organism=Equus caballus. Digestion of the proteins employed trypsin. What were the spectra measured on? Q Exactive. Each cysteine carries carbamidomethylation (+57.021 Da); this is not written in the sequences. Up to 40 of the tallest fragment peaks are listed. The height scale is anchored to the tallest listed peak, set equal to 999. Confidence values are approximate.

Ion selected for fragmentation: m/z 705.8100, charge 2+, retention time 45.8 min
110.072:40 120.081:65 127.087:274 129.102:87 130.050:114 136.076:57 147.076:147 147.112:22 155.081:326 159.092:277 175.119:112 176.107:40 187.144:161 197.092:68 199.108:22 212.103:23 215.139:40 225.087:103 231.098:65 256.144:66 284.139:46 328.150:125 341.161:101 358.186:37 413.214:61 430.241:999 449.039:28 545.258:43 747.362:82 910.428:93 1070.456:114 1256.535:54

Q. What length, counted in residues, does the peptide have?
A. It has 12 residues.

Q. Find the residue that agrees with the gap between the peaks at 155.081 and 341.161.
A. The spacing comes out at 186.080. That corresponds to tryptophan (W), residue mass 186.079.

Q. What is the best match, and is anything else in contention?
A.
* GPWCYTTDPGTR	99%

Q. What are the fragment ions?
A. 175.119 y1, 430.241 y4, 747.362 y7, 910.428 y8, 1070.456 y9, 1256.535 y10, 155.081 b2, 341.161 b3, 413.214 y4-NH3, 127.087 a2, 256.144 PW-CO internal, 284.139 PW internal, 136.076 Imm-Y, 159.092 Imm-W

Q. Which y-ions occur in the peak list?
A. y1, y4, y7, y8, y9 and y10.

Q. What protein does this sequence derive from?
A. Plasminogen (PLG, A0A9L0SQ87), residues 228 to 239.

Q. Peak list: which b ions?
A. b2 and b3.